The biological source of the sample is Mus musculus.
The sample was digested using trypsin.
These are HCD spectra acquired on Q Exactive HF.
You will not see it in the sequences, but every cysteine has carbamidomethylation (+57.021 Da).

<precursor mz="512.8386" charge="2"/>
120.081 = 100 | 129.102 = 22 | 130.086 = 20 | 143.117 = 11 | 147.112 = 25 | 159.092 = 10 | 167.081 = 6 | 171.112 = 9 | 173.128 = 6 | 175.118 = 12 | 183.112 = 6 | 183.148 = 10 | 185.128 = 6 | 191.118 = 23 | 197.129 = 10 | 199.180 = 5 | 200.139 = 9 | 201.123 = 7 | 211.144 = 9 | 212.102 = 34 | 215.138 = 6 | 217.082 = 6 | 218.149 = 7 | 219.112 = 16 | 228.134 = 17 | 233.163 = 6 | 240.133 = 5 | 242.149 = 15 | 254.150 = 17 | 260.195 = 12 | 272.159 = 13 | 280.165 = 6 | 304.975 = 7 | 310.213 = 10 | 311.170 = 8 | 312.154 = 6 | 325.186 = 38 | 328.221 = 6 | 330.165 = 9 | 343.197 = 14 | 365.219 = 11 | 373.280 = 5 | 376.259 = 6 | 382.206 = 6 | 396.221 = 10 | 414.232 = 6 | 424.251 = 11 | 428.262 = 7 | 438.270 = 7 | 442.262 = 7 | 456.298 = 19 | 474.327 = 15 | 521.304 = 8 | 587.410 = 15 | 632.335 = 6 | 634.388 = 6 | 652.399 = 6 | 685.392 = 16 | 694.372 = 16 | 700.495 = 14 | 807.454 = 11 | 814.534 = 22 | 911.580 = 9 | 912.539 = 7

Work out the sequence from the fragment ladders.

Converting the precursor at m/z 512.8386 (2+) to neutral mass gives 1023.663 Da.

Beginning at water plus a proton (19.018), read the y ions from the C-terminus:
y1 147.112: +128.094 = K
y2 260.195: +113.083 = L/I
y3 373.280: +113.085 = L/I
y4 474.327: +101.047 = T
y5 587.410: +113.083 = L/I
y6 700.495: +113.085 = L/I
y7 814.534: +114.039 = N
y8 911.580: +97.046 = P
Spacing between the final y ion and MH+: 113.09 = L/I

Start at 1.007 (a proton) and follow the b series from the N-terminus:
b2 211.144: +210.137 = a gap that may be L/I + P (this step gives no order)
b3 325.186: +114.042 = N
b4 438.270: +113.084 = L/I
b6 652.399: +214.129 = a gap that may be L/I + T (this step gives no order)
Mass difference, last b ion to MH+ minus H2O: 354.26 = an unresolved gap

matched_peptide = IPNIITLLK; calculated_mass = 1023.669 Da. The ladders do not distinguish L from I.

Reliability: almost certain, 99%
Annotated peaks:
m/z 129.102: y1-H2O
m/z 130.086: y1-NH3
m/z 147.112: y1
m/z 183.148: a2
m/z 211.144: b2
m/z 260.195: y2
m/z 310.213: internal IIT-H2O
m/z 325.186: b3
m/z 328.221: internal IIT
m/z 373.280: y3
m/z 438.270: b4
m/z 442.262: internal NIIT
m/z 456.298: y8^2+
m/z 474.327: y4
m/z 587.410: y5
m/z 634.388: b6-H2O
m/z 652.399: b6
m/z 700.495: y6
m/z 814.534: y7
m/z 911.580: y8